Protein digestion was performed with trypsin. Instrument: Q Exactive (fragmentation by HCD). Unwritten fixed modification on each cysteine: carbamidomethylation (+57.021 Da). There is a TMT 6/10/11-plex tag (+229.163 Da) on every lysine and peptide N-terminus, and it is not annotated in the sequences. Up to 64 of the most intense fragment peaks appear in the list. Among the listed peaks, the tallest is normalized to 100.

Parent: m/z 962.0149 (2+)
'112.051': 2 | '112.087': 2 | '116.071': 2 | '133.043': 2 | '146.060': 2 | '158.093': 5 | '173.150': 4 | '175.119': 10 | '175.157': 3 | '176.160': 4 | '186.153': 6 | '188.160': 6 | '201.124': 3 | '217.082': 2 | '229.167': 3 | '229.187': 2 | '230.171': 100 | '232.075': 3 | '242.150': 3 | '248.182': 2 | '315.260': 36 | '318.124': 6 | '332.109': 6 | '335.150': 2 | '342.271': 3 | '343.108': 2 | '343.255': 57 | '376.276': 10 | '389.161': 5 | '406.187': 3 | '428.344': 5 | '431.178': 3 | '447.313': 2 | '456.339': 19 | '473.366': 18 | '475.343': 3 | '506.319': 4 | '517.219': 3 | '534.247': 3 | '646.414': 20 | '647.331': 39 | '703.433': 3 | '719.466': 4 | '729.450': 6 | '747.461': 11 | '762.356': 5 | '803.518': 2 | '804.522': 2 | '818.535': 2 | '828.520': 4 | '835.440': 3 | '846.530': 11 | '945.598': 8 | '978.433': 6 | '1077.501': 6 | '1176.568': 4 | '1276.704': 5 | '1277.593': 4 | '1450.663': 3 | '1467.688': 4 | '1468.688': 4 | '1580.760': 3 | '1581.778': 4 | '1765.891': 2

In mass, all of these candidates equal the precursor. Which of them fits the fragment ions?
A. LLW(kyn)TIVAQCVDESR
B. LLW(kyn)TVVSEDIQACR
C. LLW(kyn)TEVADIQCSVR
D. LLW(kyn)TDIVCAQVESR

It is B, LLW(kyn)TVVSEDIQACR.

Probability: 90%
Assigned peaks:
mz,ion
175.119,y1
335.150,y2
406.187,y3
534.247,y4
647.331,y5
762.356,y6
978.433,y8
1077.501,y9
1176.568,y10
1467.688,y12
343.255,b1
456.339,b2
646.414,b3
747.461,b4
846.530,b5
945.598,b6
1276.704,b9
158.093,y1-NH3
318.124,y2-NH3
389.161,y3-NH3
517.219,y4-NH3
1450.663,y12-NH3
729.450,b4-H2O
828.520,b5-H2O
315.260,a1
428.344,a2
719.466,a4
818.535,a5
201.124,TV internal
217.082,SE internal
232.075,AC internal
242.150,IQ internal
332.109,SED internal
431.178,VSED internal
112.087,imm R-NH3
133.043,imm C(cam)
230.171,cleaved tag
1468.688,y12 13C